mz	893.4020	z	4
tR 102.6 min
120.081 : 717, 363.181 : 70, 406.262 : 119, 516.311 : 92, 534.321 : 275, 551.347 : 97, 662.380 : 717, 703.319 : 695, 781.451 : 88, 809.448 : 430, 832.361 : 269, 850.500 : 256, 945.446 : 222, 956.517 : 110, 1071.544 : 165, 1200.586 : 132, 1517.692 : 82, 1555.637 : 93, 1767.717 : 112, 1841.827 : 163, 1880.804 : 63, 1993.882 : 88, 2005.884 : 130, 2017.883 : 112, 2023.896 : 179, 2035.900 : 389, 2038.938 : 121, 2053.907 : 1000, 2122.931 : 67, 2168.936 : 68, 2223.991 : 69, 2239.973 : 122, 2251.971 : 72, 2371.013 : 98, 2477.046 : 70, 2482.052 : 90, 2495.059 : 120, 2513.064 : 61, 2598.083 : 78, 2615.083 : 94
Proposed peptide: unknown
Measured neutral mass: 3569.579 Da

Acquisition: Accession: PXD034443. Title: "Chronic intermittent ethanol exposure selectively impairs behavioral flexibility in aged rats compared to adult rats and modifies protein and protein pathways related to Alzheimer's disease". Sampled organism(s): Rattus norvegicus. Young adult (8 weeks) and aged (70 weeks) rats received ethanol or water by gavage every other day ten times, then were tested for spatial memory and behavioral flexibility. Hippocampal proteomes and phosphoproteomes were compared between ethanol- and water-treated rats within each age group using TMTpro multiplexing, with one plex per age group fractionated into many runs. The sample: material: hippocampus; time: aged (70 weeks old at start); tmt mix: ethanol gavage and water gavage rats; fraction: 12. Proteins were digested with trypsin. Data acquired on Q Exactive HF.